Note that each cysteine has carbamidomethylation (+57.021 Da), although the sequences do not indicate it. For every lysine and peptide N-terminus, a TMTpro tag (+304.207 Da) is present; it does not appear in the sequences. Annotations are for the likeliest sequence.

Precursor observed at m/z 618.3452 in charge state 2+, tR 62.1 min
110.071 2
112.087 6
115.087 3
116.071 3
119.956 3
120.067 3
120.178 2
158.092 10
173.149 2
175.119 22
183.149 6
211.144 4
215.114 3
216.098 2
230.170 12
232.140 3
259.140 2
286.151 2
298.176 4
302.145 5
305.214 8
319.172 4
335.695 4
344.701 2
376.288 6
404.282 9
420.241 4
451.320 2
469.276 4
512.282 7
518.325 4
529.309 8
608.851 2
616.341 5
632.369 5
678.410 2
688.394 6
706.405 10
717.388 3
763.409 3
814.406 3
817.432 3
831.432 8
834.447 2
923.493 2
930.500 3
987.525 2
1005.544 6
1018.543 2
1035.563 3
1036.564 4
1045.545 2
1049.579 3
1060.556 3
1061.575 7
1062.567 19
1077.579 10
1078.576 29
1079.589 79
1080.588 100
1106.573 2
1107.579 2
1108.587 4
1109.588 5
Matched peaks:
  175.119 y1
  817.432 y9
  632.369 b4
  763.409 b5
  834.447 b6
  1061.575 b9
  158.092 y1-NH3
  286.151 y3-NH3
  112.087 Imm-R-NH3
  305.214 tag ion
Candidate: NGGVMAVGAR (very likely, 85%)
Precursor mass error: -1.5 ppm
Bonds covered: 5 of 9
Organism: Homo sapiens
Probable co-eluting peptide: VNTSPISGR, charge 2, m/z 617.86; its peaks: y2 232.140, y3 319.172, b2 518.325, y5 529.309, y6 616.341, b4 706.405, y7 717.388, y8 831.432

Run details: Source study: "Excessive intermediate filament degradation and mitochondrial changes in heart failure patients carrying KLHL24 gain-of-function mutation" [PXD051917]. The sample was prepared from Homo sapiens. Enzyme used for proteolysis: trypsin. Run on Orbitrap Exploris 480, fragmented with HCD.